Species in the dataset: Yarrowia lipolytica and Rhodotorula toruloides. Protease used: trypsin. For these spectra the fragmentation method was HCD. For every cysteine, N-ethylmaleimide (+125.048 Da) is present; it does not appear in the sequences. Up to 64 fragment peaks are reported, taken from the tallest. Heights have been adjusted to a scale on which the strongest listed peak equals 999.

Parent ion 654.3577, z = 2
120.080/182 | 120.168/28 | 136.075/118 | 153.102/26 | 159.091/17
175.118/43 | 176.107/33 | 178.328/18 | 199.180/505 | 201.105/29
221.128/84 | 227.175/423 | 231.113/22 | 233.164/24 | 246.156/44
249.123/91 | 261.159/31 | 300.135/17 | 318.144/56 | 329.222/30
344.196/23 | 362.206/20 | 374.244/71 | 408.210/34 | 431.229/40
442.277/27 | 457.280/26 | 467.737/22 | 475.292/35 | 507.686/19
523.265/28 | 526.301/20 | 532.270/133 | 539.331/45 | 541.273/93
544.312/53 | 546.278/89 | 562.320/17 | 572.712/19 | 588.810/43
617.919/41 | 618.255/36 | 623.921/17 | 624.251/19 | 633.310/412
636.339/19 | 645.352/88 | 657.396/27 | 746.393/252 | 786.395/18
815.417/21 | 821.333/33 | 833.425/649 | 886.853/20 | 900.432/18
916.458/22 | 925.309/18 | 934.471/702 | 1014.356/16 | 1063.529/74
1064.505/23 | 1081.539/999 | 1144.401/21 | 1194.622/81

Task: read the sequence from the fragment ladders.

Precursor neutral mass is 1306.701 Da (m/z 654.3577, charge state 2+).

In the y series, reading runs from the C-terminus and begins at water plus a proton (19.018):
y1 175.118: +156.100 = R
y2 246.156: +71.038 = A
y4 546.278: +300.122 = perhaps H + Y, or N + W (order unknown)
y5 633.310: +87.032 = S
y6 746.393: +113.083 = L/I
y7 833.425: +87.032 = S
y8 934.471: +101.046 = T
y9 1081.539: +147.068 = F
y10 1194.622: +113.083 = L/I
Subtract the last y ion from the whole peptide (MH+): 113.09 = L/I

b-ion series, N-terminus onward, starting at 1.007 (a proton):
b2 227.175: +226.168 = possibly L/I + L/I
b3 374.244: +147.069 = F
b4 475.292: +101.048 = T
b5 562.320: +87.028 = S

Putting the steps together: LLFTSLS(300.122 Da)AR. This is not a full sequence. L = Leu or Ile.

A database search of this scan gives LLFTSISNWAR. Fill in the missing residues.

- NW: calculated 300.122, observed 300.122
Total: 1306.703 Da calculated, 1306.701 Da from the precursor.

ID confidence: 99%
Peak identities:
- 175.118: y1 +R
- 246.156: y2 +A
- 546.278: y4 +NW
- 633.310: y5 +S
- 746.393: y6 +I
- 833.425: y7 +S
- 934.471: y8 +T
- 467.737: y8²⁺
- 1081.539: y9 +F
- 541.273: y9²⁺
- 1194.622: y10 +L
- 227.175: b2 +LL
- 374.244: b3 +F
- 475.292: b4 +T
- 562.320: b5 +S
- 815.417: y7-H2O
- 408.210: y7-H2O²⁺
- 916.458: y8-H2O
- 1063.529: y9-H2O
- 1064.505: y9-NH3
- 532.270: y9-H2O²⁺
- 588.810: y10-H2O²⁺
- 457.280: b4-H2O
- 544.312: b5-H2O
- 657.396: b6-H2O
- 199.180: a2
- 645.352: parent-H2O²⁺
- 221.128: int FT-CO
- 231.113: int FT-H2O
- 233.164: int LF-CO
- 249.123: int FT
- 261.159: int LF
- 344.196: int LFT-H2O
- 362.206: int LFT
- 120.080: imm. F
- 159.091: imm. W